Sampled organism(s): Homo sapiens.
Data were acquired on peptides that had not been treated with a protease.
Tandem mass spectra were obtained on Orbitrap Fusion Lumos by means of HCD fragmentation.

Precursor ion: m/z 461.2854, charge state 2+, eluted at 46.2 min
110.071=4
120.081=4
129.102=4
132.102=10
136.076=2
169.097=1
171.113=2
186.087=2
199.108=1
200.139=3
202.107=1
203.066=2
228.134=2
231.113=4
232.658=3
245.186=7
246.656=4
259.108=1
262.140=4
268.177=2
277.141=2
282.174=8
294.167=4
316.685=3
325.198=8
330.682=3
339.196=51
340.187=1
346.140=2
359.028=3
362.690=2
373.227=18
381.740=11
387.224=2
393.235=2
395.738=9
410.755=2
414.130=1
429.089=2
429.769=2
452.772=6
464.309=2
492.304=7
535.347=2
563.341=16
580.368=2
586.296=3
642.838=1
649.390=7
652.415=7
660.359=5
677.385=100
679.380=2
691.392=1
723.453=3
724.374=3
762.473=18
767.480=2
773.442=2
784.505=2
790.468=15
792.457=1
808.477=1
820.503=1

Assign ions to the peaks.
132.102 y1+; 245.186 y2+; 784.505 y7+; 294.167 b2+; 393.235 b3+; 492.304 b4+; 246.656 b4++; 563.341 b5+; 282.174 b5++; 677.385 b6+; 339.196 b6++; 790.468 b7+; 395.738 b7++; 767.480 y7-NH3+; 277.141 b2-NH3+; 660.359 b6-NH3+; 330.682 b6-NH3++; 773.442 b7-NH3+; 387.224 b7-NH3++; 464.309 a4+; 535.347 a5+; 649.390 a6+; 762.473 a7+; 452.772 precursor-NH3++; 171.113 internal-VA; 186.087 internal-AN; 200.139 internal-NL-CO; 228.134 internal-NL; 110.071 imm. H

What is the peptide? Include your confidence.
- HRVVANLL, 99%

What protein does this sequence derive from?
Exocyst complex component 3-like protein 2 (EXOC3L2, Q2M3D2), residues 561 to 568.

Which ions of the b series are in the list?
b2, b3, b4, b5, b6 and b7.